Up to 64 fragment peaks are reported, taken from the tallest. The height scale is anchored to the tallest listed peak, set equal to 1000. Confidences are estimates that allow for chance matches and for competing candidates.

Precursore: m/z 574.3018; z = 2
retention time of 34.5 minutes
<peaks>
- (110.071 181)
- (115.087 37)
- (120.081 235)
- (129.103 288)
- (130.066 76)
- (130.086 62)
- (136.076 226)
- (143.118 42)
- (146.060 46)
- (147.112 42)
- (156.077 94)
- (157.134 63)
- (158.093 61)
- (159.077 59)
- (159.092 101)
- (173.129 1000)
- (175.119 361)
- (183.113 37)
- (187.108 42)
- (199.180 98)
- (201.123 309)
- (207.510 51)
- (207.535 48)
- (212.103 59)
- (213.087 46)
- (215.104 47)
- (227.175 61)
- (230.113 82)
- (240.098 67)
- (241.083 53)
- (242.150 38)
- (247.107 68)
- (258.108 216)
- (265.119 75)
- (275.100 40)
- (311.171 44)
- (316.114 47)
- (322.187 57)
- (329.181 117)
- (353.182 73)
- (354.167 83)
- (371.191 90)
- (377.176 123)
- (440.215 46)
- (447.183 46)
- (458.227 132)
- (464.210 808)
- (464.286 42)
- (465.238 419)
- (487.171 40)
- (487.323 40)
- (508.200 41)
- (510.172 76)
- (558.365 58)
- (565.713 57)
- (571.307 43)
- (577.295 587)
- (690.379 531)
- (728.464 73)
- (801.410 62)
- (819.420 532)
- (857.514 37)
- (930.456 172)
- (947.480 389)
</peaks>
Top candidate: SLQELISSDR
Confidence in the match: 0.99
Next best: none close
Monoisotopic mass: 1146.5881 Da; Share of listed intensity explained: 71%; Bond coverage: 7 of 9; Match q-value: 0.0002; Residues whose order the peaks leave open: S1-L2, S8-D9
Ion assignments:
<peaks>
- (110.071 181) "?"
- (115.087 37) "?"
- (120.081 235) "?"
- (129.103 288) "?"
- (130.066 76) "?"
- (130.086 62) "?"
- (136.076 226) "?"
- (143.118 42) "?"
- (146.060 46) "?"
- (147.112 42) "?"
- (156.077 94) "?"
- (157.134 63) "?"
- (158.093 61) "y1-NH3"
- (159.077 59) "?"
- (159.092 101) "?"
- (173.129 1000) "a2"
- (175.119 361) "y1"
- (183.113 37) "b2-H2O"
- (187.108 42) "?"
- (199.180 98) "internal LI-CO"
- (201.123 309) "b2"
- (207.510 51) "?"
- (207.535 48) "?"
- (212.103 59) "?"
- (213.087 46) "?"
- (215.104 47) "?"
- (227.175 61) "internal LI"
- (230.113 82) "internal QE-CO"
- (240.098 67) "internal QE-H2O"
- (241.083 53) "?"
- (242.150 38) "internal LQ"
- (247.107 68) "?"
- (258.108 216) "internal QE"
- (265.119 75) "?"
- (275.100 40) "?"
- (311.171 44) "b3-H2O"
- (316.114 47) "?"
- (322.187 57) "?"
- (329.181 117) "b3"
- (353.182 73) "internal LQE-H2O"
- (354.167 83) "?"
- (371.191 90) "internal LQE"
- (377.176 123) "y3"
- (440.215 46) "b4-H2O"
- (447.183 46) "y4-NH3"
- (458.227 132) "b4"
- (464.210 808) "y4"
- (464.286 42) "?"
- (465.238 419) "y8-H2O++"
- (487.171 40) "?"
- (487.323 40) "?"
- (508.200 41) "?"
- (510.172 76) "?"
- (558.365 58) "?"
- (565.713 57) "?"
- (571.307 43) "b5"
- (577.295 587) "y5"
- (690.379 531) "y6"
- (728.464 73) "?"
- (801.410 62) "y7-H2O"
- (819.420 532) "y7"
- (857.514 37) "?"
- (930.456 172) "y8-NH3"
- (947.480 389) "y8"
</peaks>

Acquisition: Enzyme used for proteolysis: trypsin. Mass spectrometer Q Exactive, fragmentation HCD.